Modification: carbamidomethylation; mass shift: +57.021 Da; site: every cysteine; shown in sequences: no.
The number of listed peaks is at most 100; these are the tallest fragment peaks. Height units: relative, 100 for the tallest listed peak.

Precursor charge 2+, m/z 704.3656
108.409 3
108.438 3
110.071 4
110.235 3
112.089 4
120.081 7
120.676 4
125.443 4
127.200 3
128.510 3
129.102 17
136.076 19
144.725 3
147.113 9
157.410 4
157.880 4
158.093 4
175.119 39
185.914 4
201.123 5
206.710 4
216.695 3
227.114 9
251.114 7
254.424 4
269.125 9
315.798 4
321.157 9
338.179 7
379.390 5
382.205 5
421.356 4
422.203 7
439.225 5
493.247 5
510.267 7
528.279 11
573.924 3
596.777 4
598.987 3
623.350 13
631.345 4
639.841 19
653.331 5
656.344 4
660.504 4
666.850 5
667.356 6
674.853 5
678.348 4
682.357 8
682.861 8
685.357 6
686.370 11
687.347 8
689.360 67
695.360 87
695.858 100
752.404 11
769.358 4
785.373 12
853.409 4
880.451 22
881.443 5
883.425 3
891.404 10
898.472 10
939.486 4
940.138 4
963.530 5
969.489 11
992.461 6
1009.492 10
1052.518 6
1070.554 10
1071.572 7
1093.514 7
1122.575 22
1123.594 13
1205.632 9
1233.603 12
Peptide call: [+42.0106]-SRLEQEIATYR
P(correct): 99%
Lower-ranked matches: n/a
Modifications: acetylation on the N-terminus
Elemental formula: C60H98N18O21
Calculated mass: 1406.7154 Da
Error: +0.9 ppm
Share of listed intensity explained: 58%
Backbone bonds with an ion: 10 of 10
From protein: Keratin, type I cytoskeletal 19 (KRT19, P08727)
Taxon: Homo sapiens
Precursor neutral mass: 1406.717 Da
Labelled peaks: y1 +R = 175.119, y2 +Y = 338.179, y3 +T = 439.225, y4 +A = 510.267, y5 +I = 623.350, y6 +E = 752.404, y7 +Q = 880.451, y8 +E = 1009.492, y9 +L = 1122.575, y10(2+) +R = 639.841, b4 = 528.279, b5 +Q = 656.344, b6 +E = 785.373, b7 +I = 898.472, b8 +A = 969.489, b9 +T = 1070.554, b10 +Y = 1233.603, y1-17 = 158.093, y2-17 = 321.157, y3-17 = 422.203, y4-17 = 493.247, y8-17 = 992.461, b2-17 = 269.125, b3-17 = 382.205, b7-17 = 881.443, b9-18 = 1052.518, parent-18(2+) = 695.360, parent-17(2+) = 695.858, imm Y = 136.076

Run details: organism=Homo sapiens. The proteins were cleaved with trypsin. Fragmentation mode: HCD.